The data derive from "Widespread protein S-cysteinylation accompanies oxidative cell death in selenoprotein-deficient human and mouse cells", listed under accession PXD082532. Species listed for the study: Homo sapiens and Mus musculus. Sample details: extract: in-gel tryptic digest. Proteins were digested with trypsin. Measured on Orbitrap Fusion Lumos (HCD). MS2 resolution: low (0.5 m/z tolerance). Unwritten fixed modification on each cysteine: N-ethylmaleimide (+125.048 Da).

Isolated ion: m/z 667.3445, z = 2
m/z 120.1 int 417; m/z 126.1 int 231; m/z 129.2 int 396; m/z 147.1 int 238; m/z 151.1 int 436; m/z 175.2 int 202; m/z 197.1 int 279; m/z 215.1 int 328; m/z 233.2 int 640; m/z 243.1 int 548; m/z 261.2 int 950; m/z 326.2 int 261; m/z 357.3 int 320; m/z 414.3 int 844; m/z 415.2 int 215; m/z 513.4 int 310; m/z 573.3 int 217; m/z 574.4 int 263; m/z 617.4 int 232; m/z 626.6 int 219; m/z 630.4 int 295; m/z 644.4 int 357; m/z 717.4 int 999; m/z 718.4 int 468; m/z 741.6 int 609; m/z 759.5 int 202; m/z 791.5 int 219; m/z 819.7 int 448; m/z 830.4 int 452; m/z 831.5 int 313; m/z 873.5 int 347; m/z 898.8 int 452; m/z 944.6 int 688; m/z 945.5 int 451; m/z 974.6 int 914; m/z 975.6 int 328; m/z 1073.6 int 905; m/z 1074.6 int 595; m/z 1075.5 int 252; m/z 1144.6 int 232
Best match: (ac)-M(ox)AENLGFVGPLK (prob. 80%)
Marked peaks: 120.1 is imm(F); 129.2 is y1-H2O; 147.1 is y1; 233.2 is a2; 243.1 is b2-H2O; 261.2 is b2; 357.3 is y3; 414.3 is y4; 415.2 is y4 M+1; 513.4 is y5; 573.3 is y11++; 617.4 is b5; 717.4 is y7; 718.4 is y7 M+1; 830.4 is y8; 831.5 is y8 M+1; 944.6 is y9; 945.5 is y9 M+1; 1073.6 is y10; 1144.6 is y11